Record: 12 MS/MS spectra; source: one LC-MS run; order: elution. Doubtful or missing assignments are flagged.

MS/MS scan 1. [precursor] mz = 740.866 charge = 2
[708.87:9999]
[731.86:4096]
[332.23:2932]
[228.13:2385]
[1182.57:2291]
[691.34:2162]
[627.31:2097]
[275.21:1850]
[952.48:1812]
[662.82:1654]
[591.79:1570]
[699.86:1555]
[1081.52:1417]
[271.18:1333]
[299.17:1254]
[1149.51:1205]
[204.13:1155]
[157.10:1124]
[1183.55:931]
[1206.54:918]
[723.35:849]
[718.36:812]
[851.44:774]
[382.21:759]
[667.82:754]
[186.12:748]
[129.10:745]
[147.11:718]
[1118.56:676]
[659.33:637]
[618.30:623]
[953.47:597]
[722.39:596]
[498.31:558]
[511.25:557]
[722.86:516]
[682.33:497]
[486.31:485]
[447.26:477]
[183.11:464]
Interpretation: VGAATETEM(+15.99)KDK(+57.02)K
How sure: about even, 60%
Lower-ranked matches: VGAATETEM(+15.99)KD(+57.02)KK (less likely, 10%)
The fragments leave the site open.
Matched peaks, taking the likeliest candidate: 129.10 -> a2, 147.11 -> y1, 157.10 -> b2, 228.13 -> b3, 271.18 -> a4, 299.17 -> b4, 332.23 -> y2, 382.21 -> b5-H2O, 447.26 -> y3, 511.25 -> b6-H2O, 591.79 -> y9^2, 618.30 -> y10-H2O^2, 627.31 -> y10^2, 662.82 -> y11^2, 667.82 -> b12^2, 682.33 -> y12-H2O^2, 691.34 -> y12^2, 708.87 -> prec-CH4SO^2, 722.39 -> y5, 731.86 -> prec-H2O^2, 952.48 -> y7, 1081.52 -> y8, 1118.56 -> y9-CH4SO, 1149.51 -> b11, 1182.57 -> y9

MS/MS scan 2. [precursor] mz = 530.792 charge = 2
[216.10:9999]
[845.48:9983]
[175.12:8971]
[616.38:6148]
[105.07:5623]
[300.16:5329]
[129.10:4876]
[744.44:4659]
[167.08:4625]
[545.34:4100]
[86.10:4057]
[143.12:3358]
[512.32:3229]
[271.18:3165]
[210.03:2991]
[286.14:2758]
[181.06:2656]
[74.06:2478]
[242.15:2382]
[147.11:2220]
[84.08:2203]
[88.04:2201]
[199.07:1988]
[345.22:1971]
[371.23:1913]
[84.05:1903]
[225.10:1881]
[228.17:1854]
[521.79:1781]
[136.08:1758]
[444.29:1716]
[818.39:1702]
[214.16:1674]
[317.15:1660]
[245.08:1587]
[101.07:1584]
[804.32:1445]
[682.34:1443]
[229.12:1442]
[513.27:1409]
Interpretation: SQTQATVAVR
How sure: almost certain, 99%
Elemental formula: C43H77N15O16; Share of listed intensity explained: 47%
Matched peaks: 74.06 -> imm. T, 84.05 -> imm. Q-NH3, 101.07 -> imm. Q, 175.12 -> y1, 199.07 -> b2-NH3, 216.10 -> b2, 317.15 -> b3, 345.22 -> y3, 371.23 -> internal-TVAV, 444.29 -> y4, 521.79 -> prec-H2O^2, 545.34 -> y5, 616.38 -> y6, 744.44 -> y7, 845.48 -> y8

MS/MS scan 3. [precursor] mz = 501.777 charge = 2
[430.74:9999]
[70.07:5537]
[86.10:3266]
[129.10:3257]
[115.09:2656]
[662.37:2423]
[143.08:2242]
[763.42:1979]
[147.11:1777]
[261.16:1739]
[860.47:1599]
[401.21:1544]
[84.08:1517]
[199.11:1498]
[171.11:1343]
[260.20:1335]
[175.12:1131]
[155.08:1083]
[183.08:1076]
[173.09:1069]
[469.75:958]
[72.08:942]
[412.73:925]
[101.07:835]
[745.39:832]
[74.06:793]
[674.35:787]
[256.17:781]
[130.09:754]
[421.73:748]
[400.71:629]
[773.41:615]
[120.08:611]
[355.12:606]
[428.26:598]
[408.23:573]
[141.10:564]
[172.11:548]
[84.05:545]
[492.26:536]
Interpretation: AAPTTATELK
How sure: almost certain, 99%
Elemental formula: C43H75N11O16; Share of listed intensity explained: 73%
Matched peaks: 70.07 -> imm. P, 74.06 -> imm. T, 84.05 -> imm. E-H2O, 84.08 -> imm. K-NH3, 86.10 -> imm. L/I, 115.09 -> a2, 129.10 -> y1-H2O, 130.09 -> y1-NH3, 143.08 -> b2, 147.11 -> y1, 155.08 -> internal-TA-H2O, 171.11 -> internal-PT-CO, 173.09 -> internal-TA, 199.11 -> internal-PT, 260.20 -> y2, 421.73 -> y8-H2O^2, 430.74 -> y8^2, 662.37 -> y6, 763.42 -> y7, 860.47 -> y8

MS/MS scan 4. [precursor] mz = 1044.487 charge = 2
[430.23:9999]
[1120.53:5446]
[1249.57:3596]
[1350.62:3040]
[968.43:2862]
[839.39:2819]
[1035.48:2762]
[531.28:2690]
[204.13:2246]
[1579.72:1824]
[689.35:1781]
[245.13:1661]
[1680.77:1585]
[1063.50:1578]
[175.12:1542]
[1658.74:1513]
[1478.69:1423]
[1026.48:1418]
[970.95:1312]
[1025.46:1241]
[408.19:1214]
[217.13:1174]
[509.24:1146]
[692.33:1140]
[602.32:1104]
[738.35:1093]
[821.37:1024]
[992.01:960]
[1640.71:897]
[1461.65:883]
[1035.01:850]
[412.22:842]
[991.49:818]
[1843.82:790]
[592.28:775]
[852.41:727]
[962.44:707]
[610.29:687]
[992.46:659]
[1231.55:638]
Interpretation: none found

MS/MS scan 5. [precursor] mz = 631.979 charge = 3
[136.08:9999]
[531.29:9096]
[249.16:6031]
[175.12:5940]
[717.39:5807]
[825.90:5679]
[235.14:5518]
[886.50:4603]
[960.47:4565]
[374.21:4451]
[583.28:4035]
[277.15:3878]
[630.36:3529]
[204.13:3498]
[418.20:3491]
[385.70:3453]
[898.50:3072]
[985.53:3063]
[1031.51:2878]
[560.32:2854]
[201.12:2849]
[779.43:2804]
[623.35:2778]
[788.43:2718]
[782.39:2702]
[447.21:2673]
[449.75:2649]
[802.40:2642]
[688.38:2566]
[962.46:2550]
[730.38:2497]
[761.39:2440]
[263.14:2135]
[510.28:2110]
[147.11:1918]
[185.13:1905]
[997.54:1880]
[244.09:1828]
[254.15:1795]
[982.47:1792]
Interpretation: RNPAALM(+15.99)AASW(+15.99)FVAGDGK
How sure: less likely, 35%
Matched peaks: 147.11 -> y1, 204.13 -> y2, 385.70 -> b7^2, 447.21 -> y5, 510.28 -> b5, 623.35 -> b6, 982.47 -> y9

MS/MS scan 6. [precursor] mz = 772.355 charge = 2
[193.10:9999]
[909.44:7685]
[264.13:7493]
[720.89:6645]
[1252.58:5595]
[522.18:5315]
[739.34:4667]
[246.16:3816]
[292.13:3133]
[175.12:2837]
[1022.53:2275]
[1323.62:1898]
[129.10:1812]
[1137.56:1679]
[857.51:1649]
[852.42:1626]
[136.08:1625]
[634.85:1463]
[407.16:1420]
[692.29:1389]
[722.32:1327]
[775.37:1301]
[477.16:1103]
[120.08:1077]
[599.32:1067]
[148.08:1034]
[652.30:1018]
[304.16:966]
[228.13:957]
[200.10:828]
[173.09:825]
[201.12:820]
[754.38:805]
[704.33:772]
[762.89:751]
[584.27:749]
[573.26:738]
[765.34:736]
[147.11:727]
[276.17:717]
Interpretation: (+57.02)-YADDLGLSQYDAR
How sure: highly likely, 85%
Elemental formula: C66H98N18O25; Share of listed intensity explained: 70%
Matched peaks: 136.08 -> imm. Y, 175.12 -> y1, 193.10 -> a1, 201.12 -> internal-LS, 246.16 -> y2, 264.13 -> a2, 292.13 -> b2, 407.16 -> b3, 522.18 -> b4, 652.30 -> y5, 692.29 -> b6, 739.34 -> y6, 852.42 -> y7, 909.44 -> y8, 1022.53 -> y9, 1137.56 -> y10, 1252.58 -> y11, 1323.62 -> y12

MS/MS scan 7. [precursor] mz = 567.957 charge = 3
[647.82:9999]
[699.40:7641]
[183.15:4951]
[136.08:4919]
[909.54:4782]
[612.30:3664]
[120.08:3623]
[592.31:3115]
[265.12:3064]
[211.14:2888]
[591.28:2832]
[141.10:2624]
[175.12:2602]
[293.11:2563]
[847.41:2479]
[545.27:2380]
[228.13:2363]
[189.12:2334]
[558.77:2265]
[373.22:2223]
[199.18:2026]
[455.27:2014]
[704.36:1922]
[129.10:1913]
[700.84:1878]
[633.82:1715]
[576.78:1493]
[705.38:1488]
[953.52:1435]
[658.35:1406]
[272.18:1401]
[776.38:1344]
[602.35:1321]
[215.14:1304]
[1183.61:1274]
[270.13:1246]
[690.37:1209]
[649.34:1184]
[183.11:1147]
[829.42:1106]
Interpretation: LWPIEQGGC(+57.02)FSHLR at M+2
How sure: about even, 40%
Matched peaks: 120.08 -> imm. F, 175.12 -> y1, 272.18 -> a2, 700.84 -> y12^2

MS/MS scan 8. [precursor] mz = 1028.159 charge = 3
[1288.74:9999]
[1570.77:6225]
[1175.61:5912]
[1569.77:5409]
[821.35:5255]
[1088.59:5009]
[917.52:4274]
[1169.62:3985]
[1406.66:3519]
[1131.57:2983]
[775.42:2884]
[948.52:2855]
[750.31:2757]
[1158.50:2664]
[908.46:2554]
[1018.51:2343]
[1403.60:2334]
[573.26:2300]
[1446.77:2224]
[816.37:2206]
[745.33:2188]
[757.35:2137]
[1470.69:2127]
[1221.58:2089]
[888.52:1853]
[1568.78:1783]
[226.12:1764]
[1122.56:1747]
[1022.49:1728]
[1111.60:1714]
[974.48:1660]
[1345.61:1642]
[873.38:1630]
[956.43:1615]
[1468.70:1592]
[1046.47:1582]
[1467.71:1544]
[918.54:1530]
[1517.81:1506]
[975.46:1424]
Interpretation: ADIM(+31.99)GMVAPAGPMYQAGTLSGNPLAM(+15.99)TAGIK
How sure: less likely, 20%
Lower-ranked matches: ADIMGM(+31.99)VAPAGPMYQAGTLSGNPLAM(+15.99)TAGIK (less likely, 15%)
The fragments leave the site open.
Matched peaks, taking the likeliest candidate: 226.12 -> internal-PAG, 750.31 -> b7, 821.35 -> b8, 917.52 -> y9, 1022.49 -> prec-NH3^3, 1046.47 -> b11, 1088.59 -> y11, 1122.56 -> y23-H2O^2, 1131.57 -> y23^2, 1175.61 -> y12, 1446.77 -> y15, 1517.81 -> y16

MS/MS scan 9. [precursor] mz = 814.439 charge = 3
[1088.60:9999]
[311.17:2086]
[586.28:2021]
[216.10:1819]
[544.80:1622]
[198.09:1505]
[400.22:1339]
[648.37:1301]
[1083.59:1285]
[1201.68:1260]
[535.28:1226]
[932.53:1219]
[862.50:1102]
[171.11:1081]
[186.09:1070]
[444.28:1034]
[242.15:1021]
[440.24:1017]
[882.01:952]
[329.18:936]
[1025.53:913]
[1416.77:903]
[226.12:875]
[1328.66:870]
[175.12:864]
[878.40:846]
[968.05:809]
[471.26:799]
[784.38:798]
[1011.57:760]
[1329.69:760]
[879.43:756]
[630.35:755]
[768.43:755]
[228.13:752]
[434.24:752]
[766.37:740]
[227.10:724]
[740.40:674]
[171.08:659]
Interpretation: (+57.02)-ASIAADPTLQSQLPETLLTSTAR
How sure: more likely than not, 75%
Matched peaks: 175.12 -> y1, 198.09 -> b2-H2O, 216.10 -> b2, 227.10 -> internal-PE, 242.15 -> internal-LQ, 311.17 -> b3-H2O, 329.18 -> b3, 400.22 -> b4, 434.24 -> y4, 471.26 -> b5, 535.28 -> y5, 544.80 -> y10^2, 586.28 -> b6, 648.37 -> y6, 766.37 -> b8-H2O, 784.38 -> b8, 862.50 -> y8, 1025.53 -> b10, 1088.60 -> y10, 1201.68 -> y11, 1416.77 -> y13

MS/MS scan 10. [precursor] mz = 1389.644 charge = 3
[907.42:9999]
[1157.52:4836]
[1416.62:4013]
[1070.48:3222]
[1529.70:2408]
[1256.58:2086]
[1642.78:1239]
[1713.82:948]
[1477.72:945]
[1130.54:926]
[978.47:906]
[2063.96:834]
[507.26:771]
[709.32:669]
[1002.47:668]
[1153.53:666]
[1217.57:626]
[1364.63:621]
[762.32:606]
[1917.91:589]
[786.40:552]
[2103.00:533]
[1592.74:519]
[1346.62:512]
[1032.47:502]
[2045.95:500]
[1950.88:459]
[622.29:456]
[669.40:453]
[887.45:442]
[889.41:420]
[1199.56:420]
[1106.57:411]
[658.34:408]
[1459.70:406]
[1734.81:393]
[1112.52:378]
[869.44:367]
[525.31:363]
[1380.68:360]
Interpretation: VLSGSVDQTDQSFLDDDQIGQGFALLC(+57.02)VSYPTSDC(+57.02)SIK at M+1
How sure: almost certain, 98%
Elemental formula: C178H277N45O66S2; Share of listed intensity explained: 89%
Matched peaks: 507.26 -> y4, 525.31 -> b6-H2O, 622.29 -> y5, 658.34 -> b7, 709.32 -> y6, 786.40 -> b8, 869.44 -> b9-H2O, 887.45 -> b9, 889.41 -> y8-H2O, 907.42 -> y8, 1002.47 -> b10, 1070.48 -> y9, 1112.52 -> b11-H2O, 1130.54 -> b11, 1157.52 -> y10, 1199.56 -> b12-H2O, 1217.57 -> b12, 1256.58 -> y11, 1346.62 -> b13-H2O, 1364.63 -> b13, 1416.62 -> y12, 1459.70 -> b14-H2O, 1477.72 -> b14, 1529.70 -> y13, 1592.74 -> b15, 1642.78 -> y14, 1713.82 -> y15, 1917.91 -> y17, 2063.96 -> b19, 2103.00 -> y19

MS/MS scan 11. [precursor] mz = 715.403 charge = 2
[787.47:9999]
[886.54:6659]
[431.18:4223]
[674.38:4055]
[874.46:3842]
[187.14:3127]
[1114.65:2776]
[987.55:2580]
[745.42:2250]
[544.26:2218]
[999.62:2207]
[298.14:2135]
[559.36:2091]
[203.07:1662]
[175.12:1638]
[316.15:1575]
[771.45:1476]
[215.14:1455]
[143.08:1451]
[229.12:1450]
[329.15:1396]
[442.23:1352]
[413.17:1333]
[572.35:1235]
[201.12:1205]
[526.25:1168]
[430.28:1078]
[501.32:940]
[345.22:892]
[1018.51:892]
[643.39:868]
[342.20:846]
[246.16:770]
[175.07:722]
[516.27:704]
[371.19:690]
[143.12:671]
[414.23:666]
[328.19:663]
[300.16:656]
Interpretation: DSLDLVIDTIVAR
How sure: almost certain, 99%
Elemental formula: C62H108N16O22; Share of listed intensity explained: 72%
Matched peaks: 175.07 -> a2, 175.12 -> y1, 187.14 -> internal-TI-CO, 201.12 -> internal-SL, 203.07 -> b2, 215.14 -> internal-TI, 229.12 -> internal-LD, 246.16 -> y2, 298.14 -> b3-H2O, 316.15 -> b3, 328.19 -> internal-DLV, 342.20 -> internal-LDL, 345.22 -> y3, 413.17 -> b4-H2O, 431.18 -> b4, 516.27 -> a5, 526.25 -> b5-H2O, 544.26 -> b5, 559.36 -> y5, 674.38 -> y6, 787.47 -> y7, 886.54 -> y8, 999.62 -> y9, 1114.65 -> y10

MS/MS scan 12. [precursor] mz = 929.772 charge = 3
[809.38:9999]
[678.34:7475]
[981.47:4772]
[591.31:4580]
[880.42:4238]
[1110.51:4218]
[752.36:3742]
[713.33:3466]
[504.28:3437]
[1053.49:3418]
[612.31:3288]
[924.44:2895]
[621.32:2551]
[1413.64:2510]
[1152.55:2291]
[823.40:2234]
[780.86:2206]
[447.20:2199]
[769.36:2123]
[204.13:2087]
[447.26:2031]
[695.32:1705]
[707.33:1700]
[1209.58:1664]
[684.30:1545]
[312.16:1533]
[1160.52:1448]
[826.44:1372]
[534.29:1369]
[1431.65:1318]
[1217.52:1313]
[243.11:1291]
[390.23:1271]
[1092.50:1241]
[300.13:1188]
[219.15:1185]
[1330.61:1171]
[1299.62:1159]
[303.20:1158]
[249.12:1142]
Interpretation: none found

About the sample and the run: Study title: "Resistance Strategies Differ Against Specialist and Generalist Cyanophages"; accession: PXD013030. Conditions of this sample: organism: Synechococcus; treatment: cyanophage infection. Digestion of the proteins employed trypsin. Spectra were recorded on Q Exactive using HCD fragmentation.